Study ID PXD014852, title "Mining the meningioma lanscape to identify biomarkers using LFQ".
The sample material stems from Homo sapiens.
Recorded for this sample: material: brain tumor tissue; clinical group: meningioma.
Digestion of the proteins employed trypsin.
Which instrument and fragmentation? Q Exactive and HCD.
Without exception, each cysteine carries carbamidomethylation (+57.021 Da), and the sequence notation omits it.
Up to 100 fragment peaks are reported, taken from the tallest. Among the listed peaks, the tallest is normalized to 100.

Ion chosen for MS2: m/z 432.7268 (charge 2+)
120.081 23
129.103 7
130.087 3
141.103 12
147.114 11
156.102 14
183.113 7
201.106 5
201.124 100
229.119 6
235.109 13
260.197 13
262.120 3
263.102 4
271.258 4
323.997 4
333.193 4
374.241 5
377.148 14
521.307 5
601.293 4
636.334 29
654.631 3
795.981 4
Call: DIDFNLK
Probability: 99%
Lower-ranked matches: none found
PTMs: none
Chemical formula: C39H61N9O13
Theoretical neutral mass: 863.4389 Da
Precursor error: +0.2 ppm
Share of listed intensity explained: 80%
Cleavages seen: 5 of 6
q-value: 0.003
Source protein: Neuroblast differentiation-associated protein AHNAK (AHNAK, Q09666)
Taxon: Homo sapiens
Observed mass: 863.439 Da
Order taken from the database: D1-I2
Peak annotations: 201.12 [a2] | 636.33 [y5] | 120.08 [imm. F] | 377.15 [DFN internal] | 235.11 [DF-CO internal] | 260.20 [y2] | 147.11 [y1] | 129.10 [y1-H2O] | 229.12 [b2] | 374.24 [y3] | 521.31 [y4] | 263.10 [DF internal] | 262.12 [FN internal] | 130.09 [y1-NH3]